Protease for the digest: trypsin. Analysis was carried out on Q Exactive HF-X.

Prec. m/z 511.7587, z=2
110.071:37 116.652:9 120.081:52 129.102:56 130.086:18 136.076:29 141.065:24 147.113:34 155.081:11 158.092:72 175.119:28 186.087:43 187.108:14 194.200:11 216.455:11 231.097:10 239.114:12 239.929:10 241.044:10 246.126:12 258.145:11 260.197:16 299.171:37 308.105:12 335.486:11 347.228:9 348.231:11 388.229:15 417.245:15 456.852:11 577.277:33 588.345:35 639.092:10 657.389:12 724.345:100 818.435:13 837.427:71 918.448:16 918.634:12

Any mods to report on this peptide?
Yes, it carries carbamidomethylation on C5.

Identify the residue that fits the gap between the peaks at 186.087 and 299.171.
Between the peaks lies a gap of 113.084, matching leucine or isoleucine (L/I), for which the residue mass is 113.084.

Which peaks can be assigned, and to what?
724.345,y5
158.092,a2
837.427,y6
120.081,F immonium
186.087,b2
299.171,b3
577.277,y4
175.119,y1
417.245,y3
308.105,internal FC(+57.02)

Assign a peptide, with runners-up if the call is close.
NALFC(+57.02)LER [almost certain]